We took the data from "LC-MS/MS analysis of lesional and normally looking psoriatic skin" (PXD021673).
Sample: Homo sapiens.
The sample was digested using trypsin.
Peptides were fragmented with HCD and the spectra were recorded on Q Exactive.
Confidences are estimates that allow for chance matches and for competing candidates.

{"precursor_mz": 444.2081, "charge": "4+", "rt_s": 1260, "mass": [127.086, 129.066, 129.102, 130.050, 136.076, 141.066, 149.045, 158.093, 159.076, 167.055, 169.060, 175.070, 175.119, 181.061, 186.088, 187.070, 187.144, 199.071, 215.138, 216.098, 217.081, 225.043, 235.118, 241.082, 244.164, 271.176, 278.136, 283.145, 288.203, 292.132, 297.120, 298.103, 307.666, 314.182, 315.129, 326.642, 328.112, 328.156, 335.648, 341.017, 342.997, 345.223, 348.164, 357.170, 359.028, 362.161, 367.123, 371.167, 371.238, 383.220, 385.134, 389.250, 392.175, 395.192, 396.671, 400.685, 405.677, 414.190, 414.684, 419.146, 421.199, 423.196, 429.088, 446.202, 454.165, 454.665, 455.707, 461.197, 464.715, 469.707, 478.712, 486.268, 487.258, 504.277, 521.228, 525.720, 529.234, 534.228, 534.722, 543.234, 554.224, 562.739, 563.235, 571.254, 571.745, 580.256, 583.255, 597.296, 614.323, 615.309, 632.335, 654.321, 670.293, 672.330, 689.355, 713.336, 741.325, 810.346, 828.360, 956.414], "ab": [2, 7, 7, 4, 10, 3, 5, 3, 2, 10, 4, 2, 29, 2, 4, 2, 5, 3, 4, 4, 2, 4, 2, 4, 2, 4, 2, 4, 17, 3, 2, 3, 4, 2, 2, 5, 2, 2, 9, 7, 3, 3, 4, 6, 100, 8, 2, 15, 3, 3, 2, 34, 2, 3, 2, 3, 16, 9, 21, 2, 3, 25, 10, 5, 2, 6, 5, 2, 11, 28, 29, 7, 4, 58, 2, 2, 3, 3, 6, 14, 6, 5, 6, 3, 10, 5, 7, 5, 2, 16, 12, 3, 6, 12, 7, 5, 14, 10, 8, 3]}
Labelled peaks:
mz,ion
141.07,SA-H2O internal
158.09,y1-NH3
159.08,SA internal
169.06,EG-H2O internal
175.07,a2
175.12,y1
186.09,GQ internal
187.07,EG internal
187.14,TI-CO internal
199.07,DT-H2O internal
215.14,TI internal
216.10,SQ internal
217.08,DT internal
271.18,y2-NH3
288.20,y2
292.13,b5++
297.12,QEG-H2O internal
307.67,y5-H2O++
315.13,QEG internal
326.64,b6-H2O++
335.65,b6++
362.16,b7-H2O++
371.17,b7++
371.24,y3-H2O
389.25,y3
405.68,b8-H2O++
414.68,b8++
446.20,b4
469.71,b9-H2O++
478.71,b9++
486.27,y4-H2O
504.28,y4
534.23,b10-H2O++
534.72,b10-NH3++
543.23,b10++
562.74,b11-H2O++
563.24,b11-NH3++
571.75,b11++
583.26,b5
614.32,y5-H2O
615.31,y5-NH3
632.34,y5
670.29,b6
672.33,y6-NH3
689.36,y6
713.34,a7
741.33,b7
810.35,b8-H2O
828.36,b8
956.41,b9
Likeliest peptide: DSSRHSASQEGQDTIR
How sure: 99%
Mods: none; Chemical formula: C68H112N26O30; Calculated mass: 1772.8038 Da; Mass error: -0.3 ppm; Cleavages seen: 12 of 15; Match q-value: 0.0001; Source protein: Filaggrin (FLG, P20930); Protein's organism: Homo sapiens; Neutral mass: 1772.803 Da; Order not shown by the fragments: D1-R4